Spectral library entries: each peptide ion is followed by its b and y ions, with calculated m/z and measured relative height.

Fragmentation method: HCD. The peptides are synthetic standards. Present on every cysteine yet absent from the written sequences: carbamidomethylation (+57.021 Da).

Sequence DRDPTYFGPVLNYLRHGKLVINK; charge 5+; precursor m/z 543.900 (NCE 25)
ion at 607.700, 10000 y16(3+)
ion at 588.693, 6748 y15(3+)
ion at 656.723, 6719 y17(3+)
ion at 748.326, 2791 b6
ion at 585.263, 2729 b5
ion at 711.077, 1436 y18(3+)
ion at 448.201, 499 b7(2+)
ion at 476.712, 495 b8(2+)
ion at 784.475, 468 y13(2+)
ion at 523.319, 366 y13(3+)
ion at 556.342, 353 y14(3+)
ion at 387.162, 331 b3
ion at 727.933, 303 y12(2+)
ion at 147.113, 294 y1
ion at 911.047, 293 y16(2+)
ion at 895.394, 288 b7
ion at 374.667, 268 b6(2+)
ion at 293.135, 243 b5(2+)
ion at 484.215, 192 b4
ion at 952.416, 178 b8
ion at 882.536, 139 y15(2+)
ion at 261.156, 122 y2
ion at 834.009, 120 y14(2+)
ion at 670.912, 111 y11(2+)
ion at 485.625, 77 y12(3+)
ion at 984.581, 75 y17(2+)

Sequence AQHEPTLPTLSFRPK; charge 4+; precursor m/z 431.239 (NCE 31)
ion at 473.279, 10000 y8(2+)
ion at 634.367, 9526 y5
ion at 747.451, 8364 y6
ion at 848.499, 7109 y7
ion at 466.204, 6523 b4
ion at 315.855, 4641 y8(3+)
ion at 664.305, 4236 b6
ion at 547.335, 2277 y4
ion at 337.162, 2008 b3
ion at 424.753, 1583 y7(2+)
ion at 244.166, 814 y2
ion at 374.229, 800 y6(2+)
ion at 332.656, 678 b6(2+)
ion at 777.389, 668 b7
ion at 945.552, 607 y8
ion at 400.267, 497 y3
ion at 529.821, 455 y9(2+)
ion at 317.687, 420 y5(2+)
ion at 200.103, 400 b2
ion at 563.257, 360 b5
ion at 389.198, 327 b7(2+)
ion at 147.113, 324 y1
ion at 282.132, 246 b5(2+)
ion at 488.248, 186 b9(2+)

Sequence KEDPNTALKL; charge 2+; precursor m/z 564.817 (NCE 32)
ion at 869.436, 10000 b8
ion at 260.197, 9102 y2
ion at 756.461, 5875 y7
ion at 373.172, 5725 b3
ion at 756.352, 4246 b7
ion at 871.488, 2992 y8
ion at 1000.531, 2397 y9
ion at 685.315, 1713 b6
ion at 373.281, 1491 y3
ion at 132.102, 1063 y1
ion at 444.318, 815 y4
ion at 343.161, 775 b6(2+)
ion at 997.531, 773 b9
ion at 258.145, 744 b2
ion at 584.267, 541 b5
ion at 545.366, 382 y5
ion at 659.409, 361 y6

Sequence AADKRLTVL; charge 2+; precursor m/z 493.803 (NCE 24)
ion at 428.256, 10000 b8(2+)
ion at 365.253, 3909 y6(2+)
ion at 422.766, 2817 y7(2+)
ion at 844.525, 1776 y7
ion at 458.285, 1570 y8(2+)
ion at 378.722, 1510 b7(2+)
ion at 756.436, 1411 b7
ion at 143.081, 1350 b2
ion at 729.498, 1312 y6
ion at 231.170, 1137 y2
ion at 855.505, 1023 b8
ion at 258.108, 842 b3
ion at 132.102, 756 y1
ion at 601.403, 707 y5
ion at 655.389, 606 b6
ion at 542.305, 359 b5
ion at 915.562, 163 y8
ion at 332.218, 134 y3
ion at 445.302, 117 y4

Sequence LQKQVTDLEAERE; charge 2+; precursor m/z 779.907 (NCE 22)
ion at 659.336, 10000 y11(2+)
ion at 242.150, 3760 b2
ion at 962.443, 3335 y8
ion at 1189.570, 2993 y10
ion at 1061.511, 2395 y9
ion at 498.303, 2120 b4
ion at 597.372, 2057 b5
ion at 746.368, 1985 y6
ion at 1317.664, 1541 y11
ion at 706.381, 1471 b12(2+)
ion at 813.446, 1439 b7
ion at 504.241, 1177 y4
ion at 723.365, 1155 y12(2+)
ion at 370.245, 1154 b3
ion at 861.395, 1047 y7
ion at 633.284, 813 y5
ion at 304.162, 630 y2
ion at 1055.573, 526 b9
ion at 698.420, 510 b6
ion at 926.531, 504 b8
ion at 433.204, 340 y3
ion at 1255.653, 244 b11
ion at 1126.610, 152 b10